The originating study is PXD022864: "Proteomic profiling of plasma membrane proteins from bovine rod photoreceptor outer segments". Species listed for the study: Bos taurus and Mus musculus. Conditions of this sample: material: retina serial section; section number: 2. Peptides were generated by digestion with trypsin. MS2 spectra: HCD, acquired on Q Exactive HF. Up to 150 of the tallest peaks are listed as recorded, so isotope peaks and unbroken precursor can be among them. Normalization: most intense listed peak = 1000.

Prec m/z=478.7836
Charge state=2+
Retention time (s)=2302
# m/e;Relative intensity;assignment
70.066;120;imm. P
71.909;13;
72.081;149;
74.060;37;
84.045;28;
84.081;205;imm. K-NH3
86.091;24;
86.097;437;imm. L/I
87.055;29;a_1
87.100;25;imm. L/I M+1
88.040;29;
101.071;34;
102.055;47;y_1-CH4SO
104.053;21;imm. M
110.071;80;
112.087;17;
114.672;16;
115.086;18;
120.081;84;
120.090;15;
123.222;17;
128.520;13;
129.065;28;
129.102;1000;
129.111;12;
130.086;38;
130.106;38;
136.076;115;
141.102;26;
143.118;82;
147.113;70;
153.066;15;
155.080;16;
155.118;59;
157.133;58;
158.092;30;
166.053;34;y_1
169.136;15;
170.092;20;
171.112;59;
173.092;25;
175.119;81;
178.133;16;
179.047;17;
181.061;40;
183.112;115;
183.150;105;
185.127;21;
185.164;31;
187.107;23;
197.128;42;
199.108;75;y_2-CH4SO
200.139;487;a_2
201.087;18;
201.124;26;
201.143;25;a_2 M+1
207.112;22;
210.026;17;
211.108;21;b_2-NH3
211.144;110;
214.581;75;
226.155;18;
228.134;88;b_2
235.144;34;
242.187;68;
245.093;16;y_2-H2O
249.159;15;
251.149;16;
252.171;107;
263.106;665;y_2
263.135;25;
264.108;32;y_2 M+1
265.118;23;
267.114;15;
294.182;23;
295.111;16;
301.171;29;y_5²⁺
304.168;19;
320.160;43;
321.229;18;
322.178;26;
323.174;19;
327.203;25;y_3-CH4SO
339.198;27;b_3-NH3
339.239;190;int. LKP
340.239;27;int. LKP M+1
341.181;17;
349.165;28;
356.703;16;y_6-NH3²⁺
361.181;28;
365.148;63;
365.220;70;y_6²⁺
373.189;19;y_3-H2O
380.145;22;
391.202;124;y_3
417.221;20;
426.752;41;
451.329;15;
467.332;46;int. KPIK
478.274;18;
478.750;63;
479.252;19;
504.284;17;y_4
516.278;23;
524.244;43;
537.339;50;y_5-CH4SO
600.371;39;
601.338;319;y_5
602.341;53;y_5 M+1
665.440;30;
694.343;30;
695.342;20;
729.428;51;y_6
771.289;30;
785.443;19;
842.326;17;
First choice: NLKPIKPM[+15.9949], probability 95%
Chemical formula: C43H77N11O11S
Calculated monoisotopic mass: 955.5525 Da
Mass error: +0.2 ppm
Explained intensity: 45%
Bonds covered: 6 of 7
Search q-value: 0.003
Measured neutral mass: 955.553 Da
Order not shown by the fragments: N1-L2